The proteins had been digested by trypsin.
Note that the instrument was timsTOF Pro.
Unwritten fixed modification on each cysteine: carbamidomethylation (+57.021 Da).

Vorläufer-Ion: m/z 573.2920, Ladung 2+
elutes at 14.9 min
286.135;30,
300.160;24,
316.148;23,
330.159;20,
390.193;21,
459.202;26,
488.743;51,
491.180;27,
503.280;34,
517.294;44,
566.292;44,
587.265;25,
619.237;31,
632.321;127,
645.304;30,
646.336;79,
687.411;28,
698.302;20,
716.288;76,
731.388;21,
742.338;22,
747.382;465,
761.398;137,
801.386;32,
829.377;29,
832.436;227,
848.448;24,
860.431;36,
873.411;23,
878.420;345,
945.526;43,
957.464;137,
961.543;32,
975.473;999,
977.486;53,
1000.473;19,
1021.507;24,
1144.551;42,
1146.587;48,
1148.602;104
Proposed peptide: GLPMTEEQLK
Estimated probability: 99%
Theoretical neutral mass: 1144.5798 Da
Mass error: -9.0 ppm
Intensity explained: 60%
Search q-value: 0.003
Precursor neutral mass: 1144.569 Da
Cleavage: one end was not made by the enzyme
Marked peaks:
286.135;30 = n/a,
300.160;24 = n/a,
316.148;23 = n/a,
330.159;20 = n/a,
390.193;21 = n/a,
459.202;26 = n/a,
488.743;51 = n/a,
491.180;27 = int(MTEE),
503.280;34 = n/a,
517.294;44 = y4,
566.292;44 = n/a,
587.265;25 = n/a,
619.237;31 = n/a,
632.321;127 = n/a,
645.304;30 = n/a,
646.336;79 = y5,
687.411;28 = n/a,
698.302;20 = n/a,
716.288;76 = int(PMTEEQ),
731.388;21 = n/a,
742.338;22 = n/a,
747.382;465 = y6,
761.398;137 = n/a,
801.386;32 = n/a,
829.377;29 = n/a,
832.436;227 = n/a,
848.448;24 = n/a,
860.431;36 = n/a,
873.411;23 = n/a,
878.420;345 = y7,
945.526;43 = n/a,
957.464;137 = y8-H2O,
961.543;32 = n/a,
975.473;999 = y8,
977.486;53 = n/a,
1000.473;19 = n/a,
1021.507;24 = n/a,
1144.551;42 = n/a,
1146.587;48 = n/a,
1148.602;104 = n/a